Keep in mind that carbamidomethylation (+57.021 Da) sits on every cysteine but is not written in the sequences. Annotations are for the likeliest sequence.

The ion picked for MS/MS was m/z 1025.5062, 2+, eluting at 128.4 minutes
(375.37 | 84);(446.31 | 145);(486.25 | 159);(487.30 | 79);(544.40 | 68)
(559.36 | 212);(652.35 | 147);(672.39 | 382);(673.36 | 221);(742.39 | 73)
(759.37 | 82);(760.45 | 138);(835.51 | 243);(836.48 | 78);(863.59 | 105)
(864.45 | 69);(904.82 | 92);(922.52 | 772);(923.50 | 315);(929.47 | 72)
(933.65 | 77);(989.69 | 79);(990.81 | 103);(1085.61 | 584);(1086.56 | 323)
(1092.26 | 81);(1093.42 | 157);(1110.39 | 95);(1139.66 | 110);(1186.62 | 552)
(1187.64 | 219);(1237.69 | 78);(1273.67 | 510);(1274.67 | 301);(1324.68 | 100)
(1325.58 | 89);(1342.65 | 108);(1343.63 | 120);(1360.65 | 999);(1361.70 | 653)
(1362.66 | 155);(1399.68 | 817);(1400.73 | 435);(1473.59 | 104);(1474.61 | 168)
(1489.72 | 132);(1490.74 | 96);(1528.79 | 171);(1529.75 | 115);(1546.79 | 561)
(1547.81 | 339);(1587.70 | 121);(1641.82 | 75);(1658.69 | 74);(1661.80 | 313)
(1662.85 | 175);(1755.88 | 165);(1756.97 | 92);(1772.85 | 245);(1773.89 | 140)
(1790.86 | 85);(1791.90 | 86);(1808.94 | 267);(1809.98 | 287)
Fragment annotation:
* 375.37 = y3 +DLK
* 446.31 = y4 +A
* 559.36 = y5 +L
* 672.39 = y6 +L
* 835.51 = y7 +Y
* 922.52 = y8 +S
* 1085.61 = y9 +Y
* 1186.62 = y10 +T
* 1273.67 = y11 +S
* 1360.65 = y12 +S
* 1489.72 = y13 +E
* 1546.79 = y14 +G
* 1661.80 = y15 +D
* 1808.94 = y16 +F
* 1790.86 = b16
* 1342.65 = y12-H2O
* 1343.63 = y12-NH3
* 1528.79 = y14-H2O
* 486.25 = b4-H2O
* 544.40 = b5-NH3
* 759.37 = b7-H2O
* 760.45 = b7-NH3
* 1110.39 = b10-H2O
* 1473.59 = b13-H2O
* 1474.61 = b13-NH3
* 1587.70 = b14-NH3
* 1658.69 = b15-NH3
* 1772.85 = b16-H2O
* 923.50 = y8 13C
* 1086.56 = y9 13C
* 1187.64 = y10 13C
* 1274.67 = y11 13C
* 1361.70 = y12 13C
* 1490.74 = y13 13C
* 1547.81 = y14 13C
* 1662.85 = y15 13C
* 1773.89 = b16-H2O 13C
* 1791.90 = b16 13C
* 1809.98 = y16 13C
Ranking:
* QLFDGESSTYSYLLADLK | secure, 99%
Mods: none
Calculated monoisotopic mass: 2048.9943 Da
Matched intensity: 74%
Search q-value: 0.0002
From protein: Persulfide dioxygenase ETHE1, mitochondrial (CG30022;CG30023, Q86PD3)
Position in protein: 52-69
Protein's organism: Drosophila melanogaster

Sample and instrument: The origin of the sample is Drosophila melanogaster. The sample: material: whole larvae; genotype: act-Gal4, Gal80ts > UAS-Ihog-RFP; treatment: RFP-Trap pull-down of Ihog-RFP; time: 18 h transgene expression; extract: RFP-Trap immunoprecipitate. The digest was prepared with trypsin. The mass spectrometer used was LTQ Orbitrap Velos, with CID as the fragmentation method. MS2 resolution: low (0.5 m/z tolerance).